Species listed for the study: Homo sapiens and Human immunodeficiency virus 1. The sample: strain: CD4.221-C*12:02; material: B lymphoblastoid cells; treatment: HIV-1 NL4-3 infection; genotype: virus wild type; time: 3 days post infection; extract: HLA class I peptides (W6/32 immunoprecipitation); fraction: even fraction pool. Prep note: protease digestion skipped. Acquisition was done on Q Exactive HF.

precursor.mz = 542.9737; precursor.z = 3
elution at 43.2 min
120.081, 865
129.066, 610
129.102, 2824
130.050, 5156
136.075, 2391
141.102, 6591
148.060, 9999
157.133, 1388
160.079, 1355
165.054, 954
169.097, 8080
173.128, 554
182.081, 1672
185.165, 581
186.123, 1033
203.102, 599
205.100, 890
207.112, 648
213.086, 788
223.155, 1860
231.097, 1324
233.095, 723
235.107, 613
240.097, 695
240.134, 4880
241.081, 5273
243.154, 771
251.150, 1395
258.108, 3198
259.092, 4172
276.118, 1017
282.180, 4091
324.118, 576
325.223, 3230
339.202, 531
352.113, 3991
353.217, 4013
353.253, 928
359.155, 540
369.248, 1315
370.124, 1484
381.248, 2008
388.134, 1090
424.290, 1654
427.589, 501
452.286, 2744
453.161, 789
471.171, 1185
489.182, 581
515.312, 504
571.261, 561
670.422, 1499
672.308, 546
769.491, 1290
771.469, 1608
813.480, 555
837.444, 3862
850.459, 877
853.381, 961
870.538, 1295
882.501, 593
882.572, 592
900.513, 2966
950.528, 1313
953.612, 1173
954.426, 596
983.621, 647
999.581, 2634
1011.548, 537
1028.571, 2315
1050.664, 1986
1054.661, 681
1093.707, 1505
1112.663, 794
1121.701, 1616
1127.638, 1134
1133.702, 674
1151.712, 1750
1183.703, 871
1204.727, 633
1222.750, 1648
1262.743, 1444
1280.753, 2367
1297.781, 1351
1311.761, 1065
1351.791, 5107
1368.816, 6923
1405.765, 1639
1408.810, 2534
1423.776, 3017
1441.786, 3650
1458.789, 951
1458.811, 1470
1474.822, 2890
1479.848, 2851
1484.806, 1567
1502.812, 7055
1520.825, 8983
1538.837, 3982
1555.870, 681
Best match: APALVSKKLNVTEQE (confidence 0.99)
Mods: none; Error: +0.3 ppm; Intensity explained: 42%; Cleavages seen: 9 of 14; Source protein: Alpha-enolase (ENO1, P06733); Neutral mass: 1625.899 Da; Residues the ladder does not order: S6-V11
Assigned peaks: 130.050 (y_1-H2O) | 141.102 (a_2) | 148.060 (y_1) | 169.097 (b_2) | 240.134 (b_3) | 258.108 (y_2-H2O) | 259.092 (y_2-NH3) | 276.118 (y_2) | 282.180 (internal PAL) | 325.223 (a_4) | 353.217 (b_4) | 359.155 (internal TEQ) | 381.248 (internal PALV) | 388.134 (y_3-NH3) | 424.290 (a_5) | 452.286 (b_5) | 489.182 (y_4-NH3) | 1093.707 (a_11) | 1121.701 (b_11) | 1204.727 (b_12-H2O) | 1222.750 (b_12) | 1351.791 (b_13) | 1441.786 (y_13-NH3) | 1458.811 (y_13) | 1479.848 (b_14) | 1538.837 (y_14-NH3) | 1555.870 (y_14)